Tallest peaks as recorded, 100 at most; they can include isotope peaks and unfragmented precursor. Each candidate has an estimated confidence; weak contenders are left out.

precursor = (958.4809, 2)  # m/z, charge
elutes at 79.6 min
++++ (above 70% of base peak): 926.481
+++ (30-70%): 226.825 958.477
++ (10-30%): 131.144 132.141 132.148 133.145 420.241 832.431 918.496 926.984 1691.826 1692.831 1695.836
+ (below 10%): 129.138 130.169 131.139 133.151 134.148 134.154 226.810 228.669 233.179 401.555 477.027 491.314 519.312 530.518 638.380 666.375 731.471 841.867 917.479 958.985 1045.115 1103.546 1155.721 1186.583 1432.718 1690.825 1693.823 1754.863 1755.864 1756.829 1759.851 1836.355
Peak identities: 832.431 = y7; 1103.546 = y10 +GVD; 420.241 = b1 +(tmtpro)-D; 519.312 = b2 +V; 666.375 = b3 +F; 1186.583 = y11-CH4SO; 1432.718 = y13-CH4SO; 491.314 = a2; 638.380 = a3; 926.481 = precursor-CH4SO++; 958.477 = precursor++; 129.138 = reporter; 131.139 = reporter; 131.144 = reporter; 132.141 = reporter; 132.148 = reporter; 133.145 = reporter; 133.151 = reporter; 134.148 = reporter; 134.154 = reporter; 926.984 = precursor-CH4SO++ M+1; 958.985 = precursor++ M+1
Matches: {"(tmtpro)-DVFM(ox)GVDELQVGMR": "probable"}
Monoisotopic mass: 1914.9504 Da | Precursor mass error: -1.7 ppm | Share of listed intensity explained: 63% | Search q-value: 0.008 | Measured neutral mass: 1914.947 Da | Residues whose order the peaks leave open: G5-D7, E8-R14

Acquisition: Protease for the digest: trypsin. The mass spectrometer used for acquisition was Orbitrap Fusion Lumos.